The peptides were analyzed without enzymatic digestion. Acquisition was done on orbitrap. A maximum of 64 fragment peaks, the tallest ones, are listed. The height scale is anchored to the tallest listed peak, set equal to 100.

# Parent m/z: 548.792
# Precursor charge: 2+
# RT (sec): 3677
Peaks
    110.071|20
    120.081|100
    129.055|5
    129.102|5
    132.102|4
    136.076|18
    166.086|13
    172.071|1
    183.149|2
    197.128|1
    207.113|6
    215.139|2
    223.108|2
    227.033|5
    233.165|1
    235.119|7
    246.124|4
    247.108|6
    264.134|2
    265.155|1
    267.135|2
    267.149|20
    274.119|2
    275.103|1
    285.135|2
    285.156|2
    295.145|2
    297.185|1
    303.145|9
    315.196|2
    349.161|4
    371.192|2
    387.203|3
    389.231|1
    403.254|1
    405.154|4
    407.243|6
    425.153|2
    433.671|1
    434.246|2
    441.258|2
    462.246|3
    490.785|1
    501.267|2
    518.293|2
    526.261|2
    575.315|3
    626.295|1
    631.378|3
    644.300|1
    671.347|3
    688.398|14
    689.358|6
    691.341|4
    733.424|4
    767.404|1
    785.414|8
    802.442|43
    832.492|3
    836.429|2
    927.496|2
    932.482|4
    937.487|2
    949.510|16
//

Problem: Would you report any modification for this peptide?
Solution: None to report.

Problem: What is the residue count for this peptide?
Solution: Residues: 9.

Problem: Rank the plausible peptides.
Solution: FFNGLRTEL (confidence 99%)

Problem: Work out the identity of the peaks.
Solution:
120.081 → imm F
132.102 → y1
172.071 → int NG
267.149 → a2
285.156 → int NGL
295.145 → b2
441.258 → int NGLR
501.267 → y4-NH3
518.293 → y4
631.378 → y5
688.398 → y6
785.414 → y7-NH3
802.442 → y7
932.482 → y8-NH3
949.510 → y8

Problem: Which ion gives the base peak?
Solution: mz=120.081; ion=imm F; description=the immonium ion of phenylalanine